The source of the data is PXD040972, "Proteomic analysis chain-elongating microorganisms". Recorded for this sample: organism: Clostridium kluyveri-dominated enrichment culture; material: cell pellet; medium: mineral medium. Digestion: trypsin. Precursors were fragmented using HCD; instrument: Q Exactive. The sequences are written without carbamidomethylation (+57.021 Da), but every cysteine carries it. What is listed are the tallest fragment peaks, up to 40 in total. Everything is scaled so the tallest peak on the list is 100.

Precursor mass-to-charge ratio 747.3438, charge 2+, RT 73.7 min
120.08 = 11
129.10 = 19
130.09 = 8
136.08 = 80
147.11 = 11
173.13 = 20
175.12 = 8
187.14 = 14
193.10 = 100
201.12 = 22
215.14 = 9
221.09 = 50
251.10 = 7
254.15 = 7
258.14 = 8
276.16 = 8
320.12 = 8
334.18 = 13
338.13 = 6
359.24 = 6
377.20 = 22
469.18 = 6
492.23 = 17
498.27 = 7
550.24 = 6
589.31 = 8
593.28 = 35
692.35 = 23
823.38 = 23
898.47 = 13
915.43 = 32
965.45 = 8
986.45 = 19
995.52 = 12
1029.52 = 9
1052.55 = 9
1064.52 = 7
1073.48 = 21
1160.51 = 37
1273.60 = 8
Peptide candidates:
1. GYLSAYM[+15.9949]VTDTEK, 0.99
Elemental formula: C65H100N14O24S | Precursor neutral mass: 1492.673 Da | Order not fixed by the main ion series: G1-Y2, A5-M7
Identified fragments: 129.10 (y1-H2O+); 130.09 (y1-NH3+); 136.08 (immonium Y); 147.11 (y1+); 173.13 (internal-LS-CO); 193.10 (a2+); 201.12 (internal-LS); 221.09 (b2+); 258.14 (y2-H2O+); 276.16 (y2+); 334.18 (b3+); 377.20 (y3+); 469.18 (internal-SAYM[+15.9949]); 492.23 (y4+); 593.28 (y5+); 692.35 (y6+); 1073.48 (y9+); 1160.51 (y10+); 1273.60 (y11+)